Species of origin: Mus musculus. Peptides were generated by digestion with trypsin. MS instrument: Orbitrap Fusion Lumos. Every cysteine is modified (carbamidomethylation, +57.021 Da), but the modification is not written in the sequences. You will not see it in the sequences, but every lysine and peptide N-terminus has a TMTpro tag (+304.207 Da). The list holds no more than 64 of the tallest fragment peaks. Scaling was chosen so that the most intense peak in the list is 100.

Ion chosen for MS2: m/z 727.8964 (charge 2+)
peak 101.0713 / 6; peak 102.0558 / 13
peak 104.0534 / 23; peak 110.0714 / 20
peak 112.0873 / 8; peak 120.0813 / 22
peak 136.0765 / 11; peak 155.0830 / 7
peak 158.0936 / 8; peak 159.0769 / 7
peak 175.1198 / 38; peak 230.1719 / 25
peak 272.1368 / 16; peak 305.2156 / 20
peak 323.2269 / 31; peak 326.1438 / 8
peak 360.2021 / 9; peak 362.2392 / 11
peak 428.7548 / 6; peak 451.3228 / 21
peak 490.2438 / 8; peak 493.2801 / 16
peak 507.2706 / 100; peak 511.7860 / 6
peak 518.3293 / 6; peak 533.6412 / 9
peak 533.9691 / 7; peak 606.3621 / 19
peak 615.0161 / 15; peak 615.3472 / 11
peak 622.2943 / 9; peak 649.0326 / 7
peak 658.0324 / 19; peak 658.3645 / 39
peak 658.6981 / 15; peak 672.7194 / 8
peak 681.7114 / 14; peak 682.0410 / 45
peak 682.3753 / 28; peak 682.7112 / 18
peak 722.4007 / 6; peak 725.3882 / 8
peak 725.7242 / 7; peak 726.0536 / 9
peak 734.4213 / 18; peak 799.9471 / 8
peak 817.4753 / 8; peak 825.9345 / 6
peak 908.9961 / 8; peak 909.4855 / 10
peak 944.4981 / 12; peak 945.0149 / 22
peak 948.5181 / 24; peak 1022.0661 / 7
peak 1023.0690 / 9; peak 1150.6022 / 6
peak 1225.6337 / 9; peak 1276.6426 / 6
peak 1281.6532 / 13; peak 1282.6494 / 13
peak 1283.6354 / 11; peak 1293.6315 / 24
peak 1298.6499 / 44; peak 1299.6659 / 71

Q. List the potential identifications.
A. GMLQVDFANR (prob. 0.99)

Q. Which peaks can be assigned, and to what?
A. 175.1198 = y(1), 360.2021 = y(3), 507.2706 = y(4), 622.2943 = y(5), 362.2392 = b(1), 493.2801 = b(2), 606.3621 = b(3), 734.4213 = b(4), 948.5181 = b(6), 158.0936 = y(1)-NH3, 272.1368 = y(2)-NH3, 490.2438 = y(4)-NH3, 944.4981 = y(8)-H2O, 101.0713 = imm(Q), 104.0534 = imm(M), 112.0873 = imm(R-NH3), 120.0813 = imm(F), 305.2156 = whole tag

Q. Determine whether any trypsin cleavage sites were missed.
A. None present.

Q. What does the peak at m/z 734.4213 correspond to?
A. The peak at m/z 734.4213 comes from b(4), that is, the first 4 residues (GMLQ), charge 1+.